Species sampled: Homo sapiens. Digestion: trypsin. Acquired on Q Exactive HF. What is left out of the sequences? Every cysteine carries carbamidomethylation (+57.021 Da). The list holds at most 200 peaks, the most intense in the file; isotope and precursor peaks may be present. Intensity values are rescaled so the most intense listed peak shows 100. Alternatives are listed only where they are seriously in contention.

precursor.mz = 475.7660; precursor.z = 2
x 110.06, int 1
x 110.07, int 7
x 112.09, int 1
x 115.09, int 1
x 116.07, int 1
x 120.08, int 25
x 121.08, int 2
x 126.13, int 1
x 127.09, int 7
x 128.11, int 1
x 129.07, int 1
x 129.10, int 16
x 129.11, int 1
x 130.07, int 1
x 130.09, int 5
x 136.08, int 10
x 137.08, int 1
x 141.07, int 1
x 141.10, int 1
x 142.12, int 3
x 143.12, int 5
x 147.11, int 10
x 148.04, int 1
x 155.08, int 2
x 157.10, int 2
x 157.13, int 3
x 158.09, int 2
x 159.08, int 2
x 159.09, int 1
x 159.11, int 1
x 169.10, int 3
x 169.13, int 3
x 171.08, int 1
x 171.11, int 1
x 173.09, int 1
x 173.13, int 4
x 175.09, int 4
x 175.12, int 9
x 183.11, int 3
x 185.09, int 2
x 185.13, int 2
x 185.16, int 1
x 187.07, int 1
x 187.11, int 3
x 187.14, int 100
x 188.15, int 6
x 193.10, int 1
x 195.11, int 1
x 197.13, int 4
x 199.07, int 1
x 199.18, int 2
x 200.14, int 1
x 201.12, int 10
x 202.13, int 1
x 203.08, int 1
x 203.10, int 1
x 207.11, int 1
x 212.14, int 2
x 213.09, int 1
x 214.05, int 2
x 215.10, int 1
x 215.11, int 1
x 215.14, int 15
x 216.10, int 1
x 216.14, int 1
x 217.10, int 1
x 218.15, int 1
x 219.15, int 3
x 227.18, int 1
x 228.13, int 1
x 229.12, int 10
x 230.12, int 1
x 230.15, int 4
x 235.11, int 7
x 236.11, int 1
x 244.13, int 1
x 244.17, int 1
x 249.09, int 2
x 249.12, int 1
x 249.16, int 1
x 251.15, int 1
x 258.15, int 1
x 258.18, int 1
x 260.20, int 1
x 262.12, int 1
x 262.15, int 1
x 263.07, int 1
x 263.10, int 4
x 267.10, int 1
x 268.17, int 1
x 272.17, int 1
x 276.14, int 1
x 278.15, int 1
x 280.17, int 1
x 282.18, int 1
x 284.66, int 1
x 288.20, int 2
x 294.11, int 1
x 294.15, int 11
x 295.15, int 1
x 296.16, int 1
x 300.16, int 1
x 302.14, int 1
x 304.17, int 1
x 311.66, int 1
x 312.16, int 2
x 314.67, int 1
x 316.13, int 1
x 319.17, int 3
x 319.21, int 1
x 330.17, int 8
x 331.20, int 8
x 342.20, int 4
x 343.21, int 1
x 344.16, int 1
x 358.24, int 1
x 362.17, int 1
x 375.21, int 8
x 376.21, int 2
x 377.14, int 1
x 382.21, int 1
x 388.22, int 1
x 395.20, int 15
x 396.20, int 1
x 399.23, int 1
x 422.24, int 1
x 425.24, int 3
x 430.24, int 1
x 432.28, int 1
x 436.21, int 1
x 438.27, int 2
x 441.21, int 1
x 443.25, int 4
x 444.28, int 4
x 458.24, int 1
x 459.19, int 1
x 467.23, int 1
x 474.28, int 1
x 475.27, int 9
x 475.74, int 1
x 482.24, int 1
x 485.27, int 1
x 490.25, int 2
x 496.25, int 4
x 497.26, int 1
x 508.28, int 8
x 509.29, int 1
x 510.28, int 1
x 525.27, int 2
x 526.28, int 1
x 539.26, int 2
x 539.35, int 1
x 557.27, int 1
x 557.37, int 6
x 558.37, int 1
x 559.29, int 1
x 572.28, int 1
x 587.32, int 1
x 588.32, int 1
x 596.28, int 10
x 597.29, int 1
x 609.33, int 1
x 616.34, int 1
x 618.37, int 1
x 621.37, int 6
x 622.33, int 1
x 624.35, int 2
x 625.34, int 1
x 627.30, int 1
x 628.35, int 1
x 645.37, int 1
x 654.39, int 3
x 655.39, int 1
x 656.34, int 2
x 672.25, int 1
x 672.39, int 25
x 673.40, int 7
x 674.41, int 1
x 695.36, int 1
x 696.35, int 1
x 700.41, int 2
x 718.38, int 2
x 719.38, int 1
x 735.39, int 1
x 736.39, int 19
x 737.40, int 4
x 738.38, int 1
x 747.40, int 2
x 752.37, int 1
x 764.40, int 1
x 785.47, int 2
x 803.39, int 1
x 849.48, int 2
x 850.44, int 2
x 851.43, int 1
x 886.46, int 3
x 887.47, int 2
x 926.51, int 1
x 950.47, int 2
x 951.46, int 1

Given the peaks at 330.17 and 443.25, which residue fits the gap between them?
Difference 113.08, in line with leucine or isoleucine (L/I) (residue mass 113.08).

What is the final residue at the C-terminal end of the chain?
K = lysine.

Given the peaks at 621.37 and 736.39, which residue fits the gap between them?
Observed 115.02, residue mass 115.03, matched to aspartate (D).

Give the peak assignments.
a2 = 187.14, y6-CH4SO = 672.39, y6 = 736.39, y1-H2O = 129.10, b2 = 215.14, y3 = 395.20, y2 = 294.15, internal-LD-CO = 201.12, internal-LD = 229.12, y1 = 147.11, y3-CH4SO = 331.20, y4 = 508.28, b3 = 330.17, y6-CH4SO M+1 = 673.40, y5-CH4SO = 557.37, y5 = 621.37, a2 M+1 = 188.15, y1-NH3 = 130.09, y2-CH4SO = 230.15, y6 M+1 = 737.40, b4 = 443.25, y4-CH4SO = 444.28, b2-H2O = 197.13, internal-LDL = 342.20, y7++ = 425.24, internal-TM(+15.99) = 249.09, y6-H2O = 718.38, b3-H2O = 312.16, internal-LL-CO = 199.18, y7 = 849.48, y3 M+1 = 396.20, y5-CH4SO M+1 = 558.37, y4 M+1 = 509.29, internal-LD M+1 = 230.12, y2-H2O = 276.14, b2 M+1 = 216.14, internal-LDL M+1 = 343.21, y6-H2O M+1 = 719.38, internal-LD-CO M+1 = 202.13, internal-LL = 227.18, y2 M+1 = 295.15

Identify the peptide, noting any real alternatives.
TLDLLTM(+15.99)K
Chance of being right: 0.99

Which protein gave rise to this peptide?
Septin-10 (SEPTIN10, Q9P0V9), residues 188 to 195.

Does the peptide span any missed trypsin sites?
The peptide contains none.

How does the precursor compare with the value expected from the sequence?
The m/z calculates to 475.7650, so the error is +2.1 ppm.

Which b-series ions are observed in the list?
b2, b3 and b4.